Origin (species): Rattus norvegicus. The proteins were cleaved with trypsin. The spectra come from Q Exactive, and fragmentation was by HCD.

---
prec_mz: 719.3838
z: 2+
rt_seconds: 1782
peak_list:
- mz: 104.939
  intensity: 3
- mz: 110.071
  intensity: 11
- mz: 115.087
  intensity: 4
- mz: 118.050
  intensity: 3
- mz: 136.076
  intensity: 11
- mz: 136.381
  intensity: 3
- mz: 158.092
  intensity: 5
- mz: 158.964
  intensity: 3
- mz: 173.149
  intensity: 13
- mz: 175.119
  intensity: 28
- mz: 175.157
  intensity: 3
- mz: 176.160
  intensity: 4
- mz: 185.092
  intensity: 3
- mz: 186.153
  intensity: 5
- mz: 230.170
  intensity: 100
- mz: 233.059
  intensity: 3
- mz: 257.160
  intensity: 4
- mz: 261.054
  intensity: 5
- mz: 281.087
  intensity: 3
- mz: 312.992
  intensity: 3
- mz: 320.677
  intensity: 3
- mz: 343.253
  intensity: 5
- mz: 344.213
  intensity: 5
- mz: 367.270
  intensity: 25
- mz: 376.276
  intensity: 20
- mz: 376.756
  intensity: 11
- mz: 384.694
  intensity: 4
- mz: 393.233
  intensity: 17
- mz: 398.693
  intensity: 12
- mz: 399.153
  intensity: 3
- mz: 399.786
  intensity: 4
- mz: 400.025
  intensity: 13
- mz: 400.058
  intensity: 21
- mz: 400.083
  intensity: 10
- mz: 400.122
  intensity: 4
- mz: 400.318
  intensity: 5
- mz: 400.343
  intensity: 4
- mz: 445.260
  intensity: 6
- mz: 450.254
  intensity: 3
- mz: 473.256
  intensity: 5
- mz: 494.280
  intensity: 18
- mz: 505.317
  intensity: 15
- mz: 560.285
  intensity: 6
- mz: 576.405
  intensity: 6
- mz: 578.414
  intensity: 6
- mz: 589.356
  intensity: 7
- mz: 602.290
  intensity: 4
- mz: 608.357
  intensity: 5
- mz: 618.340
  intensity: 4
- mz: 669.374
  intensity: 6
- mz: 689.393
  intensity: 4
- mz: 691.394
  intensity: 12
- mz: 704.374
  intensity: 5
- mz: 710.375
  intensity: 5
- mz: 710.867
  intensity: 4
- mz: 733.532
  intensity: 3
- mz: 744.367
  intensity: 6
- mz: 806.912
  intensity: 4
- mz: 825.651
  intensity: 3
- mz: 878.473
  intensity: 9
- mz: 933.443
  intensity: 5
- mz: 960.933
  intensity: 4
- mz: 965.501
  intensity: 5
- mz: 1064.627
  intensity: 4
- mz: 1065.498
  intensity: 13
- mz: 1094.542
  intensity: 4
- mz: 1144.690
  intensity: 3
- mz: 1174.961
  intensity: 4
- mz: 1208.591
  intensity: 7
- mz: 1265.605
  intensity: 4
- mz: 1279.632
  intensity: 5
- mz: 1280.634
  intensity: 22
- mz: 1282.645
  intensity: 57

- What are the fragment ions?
  175.119 [y1], 878.473 [y8], 965.501 [y9], 1094.542 [y10], 344.213 [b1], 473.256 [b2], 560.285 [b3], 744.367 [b5], 1065.498 [b8], 158.092 [y1-NH3], 257.160 [y2-NH3], 445.260 [a2], 710.375 [precursor-H2O²⁺], 710.867 [precursor-NH3²⁺], 136.076 [immonium Y], 230.170 [whole tag]

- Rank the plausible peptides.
    (+229.16)-NESPSYSAVVR (prob. 0.98)

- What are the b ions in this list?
  b1, b2, b3, b5 and b8.

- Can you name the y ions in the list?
  y1, y8, y9 and y10.